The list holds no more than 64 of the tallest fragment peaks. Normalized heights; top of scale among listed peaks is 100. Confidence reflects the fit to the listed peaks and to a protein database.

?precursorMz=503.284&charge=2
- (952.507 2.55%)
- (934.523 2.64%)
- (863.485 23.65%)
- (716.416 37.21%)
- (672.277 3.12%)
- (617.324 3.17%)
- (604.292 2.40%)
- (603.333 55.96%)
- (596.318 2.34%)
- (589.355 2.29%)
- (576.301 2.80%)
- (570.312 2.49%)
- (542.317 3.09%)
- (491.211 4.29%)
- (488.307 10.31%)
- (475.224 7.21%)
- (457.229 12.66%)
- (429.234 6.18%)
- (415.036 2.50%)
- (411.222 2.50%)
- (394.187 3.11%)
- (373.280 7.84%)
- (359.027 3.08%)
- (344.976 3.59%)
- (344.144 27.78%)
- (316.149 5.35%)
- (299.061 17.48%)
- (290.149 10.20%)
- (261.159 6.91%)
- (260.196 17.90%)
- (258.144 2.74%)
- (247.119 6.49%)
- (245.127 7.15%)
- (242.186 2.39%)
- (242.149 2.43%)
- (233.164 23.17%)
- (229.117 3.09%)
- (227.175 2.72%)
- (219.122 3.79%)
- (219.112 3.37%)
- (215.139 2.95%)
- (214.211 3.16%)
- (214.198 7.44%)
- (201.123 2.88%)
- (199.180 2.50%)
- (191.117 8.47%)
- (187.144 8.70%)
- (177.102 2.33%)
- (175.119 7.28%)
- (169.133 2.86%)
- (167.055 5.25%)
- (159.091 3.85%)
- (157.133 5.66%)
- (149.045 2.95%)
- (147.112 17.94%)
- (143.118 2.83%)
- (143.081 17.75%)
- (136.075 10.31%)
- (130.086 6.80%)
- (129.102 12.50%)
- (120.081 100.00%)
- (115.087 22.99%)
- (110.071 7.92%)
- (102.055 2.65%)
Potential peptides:
  AAFLN[Deamidated]DIIK [very strong, 99%]
Elemental formula: C47H76N10O14; Explained intensity: 72%; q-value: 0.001
Ions assigned:
- (952.507 2.55%) = unassigned
- (934.523 2.64%) = y8
- (863.485 23.65%) = y7
- (716.416 37.21%) = y6
- (672.277 3.12%) = unassigned
- (617.324 3.17%) = unassigned
- (604.292 2.40%) = unassigned
- (603.333 55.96%) = y5
- (596.318 2.34%) = unassigned
- (589.355 2.29%) = unassigned
- (576.301 2.80%) = unassigned
- (570.312 2.49%) = unassigned
- (542.317 3.09%) = unassigned
- (491.211 4.29%) = FLN[Deamidated]D internal
- (488.307 10.31%) = y4
- (475.224 7.21%) = unassigned
- (457.229 12.66%) = LN[Deamidated]DI internal
- (429.234 6.18%) = unassigned
- (415.036 2.50%) = unassigned
- (411.222 2.50%) = unassigned
- (394.187 3.11%) = unassigned
- (373.280 7.84%) = y3
- (359.027 3.08%) = unassigned
- (344.976 3.59%) = unassigned
- (344.144 27.78%) = LN[Deamidated]D internal
- (316.149 5.35%) = unassigned
- (299.061 17.48%) = unassigned
- (290.149 10.20%) = b3
- (261.159 6.91%) = FL internal
- (260.196 17.90%) = y2
- (258.144 2.74%) = unassigned
- (247.119 6.49%) = unassigned
- (245.127 7.15%) = unassigned
- (242.186 2.39%) = y2-H2O
- (242.149 2.43%) = unassigned
- (233.164 23.17%) = FL-CO internal
- (229.117 3.09%) = LN[Deamidated] internal
- (227.175 2.72%) = II internal
- (219.122 3.79%) = unassigned
- (219.112 3.37%) = AF internal
- (215.139 2.95%) = unassigned
- (214.211 3.16%) = unassigned
- (214.198 7.44%) = unassigned
- (201.123 2.88%) = LN[Deamidated]-CO internal
- (199.180 2.50%) = II-CO internal
- (191.117 8.47%) = AF-CO internal
- (187.144 8.70%) = unassigned
- (177.102 2.33%) = unassigned
- (175.119 7.28%) = unassigned
- (169.133 2.86%) = unassigned
- (167.055 5.25%) = unassigned
- (159.091 3.85%) = unassigned
- (157.133 5.66%) = unassigned
- (149.045 2.95%) = unassigned
- (147.112 17.94%) = y1
- (143.118 2.83%) = unassigned
- (143.081 17.75%) = b2
- (136.075 10.31%) = unassigned
- (130.086 6.80%) = y1-NH3
- (129.102 12.50%) = y1-H2O
- (120.081 100.00%) = imm. F
- (115.087 22.99%) = a2
- (110.071 7.92%) = unassigned
- (102.055 2.65%) = unassigned

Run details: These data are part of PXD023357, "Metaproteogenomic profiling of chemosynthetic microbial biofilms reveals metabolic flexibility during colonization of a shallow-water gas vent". Experimental condition: organism: microbial mat metagenome (Epsilon- and Gammaproteobacteria); material: filamentous microbial biofilm; setting: shallow-water marine gas vent, about 3 m depth; extract: total protein, Laemmli buffer and urea, in-gel trypsin digest; method: label-free nanoLC-MS/MS, C18, Q Exactive HF, data-dependent acquisition. Proteins were cut into peptides with trypsin.